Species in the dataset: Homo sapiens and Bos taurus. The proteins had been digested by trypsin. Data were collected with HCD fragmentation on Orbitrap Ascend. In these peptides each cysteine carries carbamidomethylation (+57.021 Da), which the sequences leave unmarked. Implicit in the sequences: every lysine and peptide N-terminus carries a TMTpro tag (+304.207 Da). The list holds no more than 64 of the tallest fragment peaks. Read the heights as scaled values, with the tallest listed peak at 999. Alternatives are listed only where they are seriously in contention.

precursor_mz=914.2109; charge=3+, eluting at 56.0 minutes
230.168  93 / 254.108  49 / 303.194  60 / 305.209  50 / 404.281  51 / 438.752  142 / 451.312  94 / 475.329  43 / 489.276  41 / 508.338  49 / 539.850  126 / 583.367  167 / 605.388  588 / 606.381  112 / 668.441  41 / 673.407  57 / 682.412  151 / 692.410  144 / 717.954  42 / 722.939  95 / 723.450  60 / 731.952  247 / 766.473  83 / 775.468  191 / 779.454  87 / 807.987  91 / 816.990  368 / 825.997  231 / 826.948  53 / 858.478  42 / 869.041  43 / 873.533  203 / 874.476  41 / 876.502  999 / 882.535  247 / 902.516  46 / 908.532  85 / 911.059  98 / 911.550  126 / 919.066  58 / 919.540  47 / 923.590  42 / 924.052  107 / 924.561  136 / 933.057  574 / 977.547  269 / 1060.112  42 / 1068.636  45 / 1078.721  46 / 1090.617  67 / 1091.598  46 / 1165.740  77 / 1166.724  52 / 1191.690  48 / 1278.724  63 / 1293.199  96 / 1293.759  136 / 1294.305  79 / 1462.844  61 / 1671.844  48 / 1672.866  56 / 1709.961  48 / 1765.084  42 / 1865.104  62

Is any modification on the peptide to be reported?
No, none.

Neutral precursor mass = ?
In daltons, 2739.611, from (m/z − 1.00728) × 3.

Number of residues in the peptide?
Length: 18 residues.

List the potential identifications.
VKLESPTVSTLTPSSPGK
Estimated confidence: 0.99

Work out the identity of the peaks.
303.194 → y3²⁺
305.209 → cleaved tag
404.281 → b1
438.752 → y6²⁺
451.312 → y1
475.329 → b3²⁺
489.276 → y7²⁺
508.338 → y2
539.850 → b4²⁺
583.367 → b5²⁺
605.388 → y3
673.407 → b7-H2O²⁺
682.412 → b7²⁺
692.410 → y4
722.939 → b8-H2O²⁺
723.450 → b8-NH3²⁺
731.952 → b8²⁺
766.473 → b9-H2O²⁺
775.468 → b9²⁺
779.454 → y5
816.990 → b10-H2O²⁺
825.997 → b10²⁺
858.478 → y6-H2O
873.533 → b11-H2O²⁺
876.502 → y6
882.535 → b11²⁺
908.532 → precursor-NH3³⁺
924.052 → b12-H2O²⁺
924.561 → b12-NH3²⁺
933.057 → b12²⁺
977.547 → y7
1060.112 → b15-NH3²⁺
1068.636 → b15²⁺
1078.721 → b4
1090.617 → y8
1165.740 → b5
1191.690 → y9
1278.724 → y10
1865.104 → b12

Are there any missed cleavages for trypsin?
Yes: after K2 (1 in all).

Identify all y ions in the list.
y1, y2, y3, y4, y5, y6, y7, y8, y9 and y10.

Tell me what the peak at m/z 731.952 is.
The identity of the m/z 731.952 peak is b8²⁺: the first 8 residues (VKLESPTV), charge 2+.